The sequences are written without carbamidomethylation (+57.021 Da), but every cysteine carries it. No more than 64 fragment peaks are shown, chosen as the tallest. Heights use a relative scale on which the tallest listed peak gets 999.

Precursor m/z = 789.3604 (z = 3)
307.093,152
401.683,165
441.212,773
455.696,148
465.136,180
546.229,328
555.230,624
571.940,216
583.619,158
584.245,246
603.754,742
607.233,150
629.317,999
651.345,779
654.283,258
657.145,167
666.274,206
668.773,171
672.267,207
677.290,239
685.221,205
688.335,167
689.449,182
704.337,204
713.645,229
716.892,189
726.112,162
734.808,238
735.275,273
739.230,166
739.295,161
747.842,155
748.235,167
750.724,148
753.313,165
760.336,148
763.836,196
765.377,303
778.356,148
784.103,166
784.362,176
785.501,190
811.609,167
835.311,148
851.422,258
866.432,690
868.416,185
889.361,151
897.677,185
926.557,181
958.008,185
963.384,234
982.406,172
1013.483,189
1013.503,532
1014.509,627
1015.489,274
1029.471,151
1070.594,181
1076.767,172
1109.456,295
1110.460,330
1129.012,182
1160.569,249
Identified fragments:
* 441.21 = y3
* 546.23 = b9-H2O²⁺
* 555.23 = b9²⁺
* 603.75 = b10²⁺
* 629.32 = y10²⁺
* 651.35 = y5
* 668.77 = b11-NH3²⁺
* 677.29 = b11²⁺
* 704.34 = int PFFTNP
* 735.28 = b6-NH3
* 866.43 = y7
* 963.38 = b8-NH3
* 1013.50 = y8
* 1014.51 = y8 iso1
* 1109.46 = b9
* 1110.46 = b9 iso1
* 1160.57 = y9
Possible sequences:
#1 QWGHNELDEPFFTNPIMYK - fairly confident
PTMs: none; Chemical formula: C110H152N26O31S; Calculated mass: 2365.0838 Da; Mass error: -10.3 ppm; Share of listed intensity explained: 48%; Bond coverage: 6 of 18; Measured neutral mass: 2365.059 Da; Order not shown by the fragments: Q1-E9, T13-N14, P15-I16, M17-K19

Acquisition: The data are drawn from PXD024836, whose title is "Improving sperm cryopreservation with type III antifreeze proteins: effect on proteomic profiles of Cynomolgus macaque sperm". Sample conditions: organism: Macaca fascicularis; material: sperm. Digestion: trypsin. Measured on timsTOF Pro.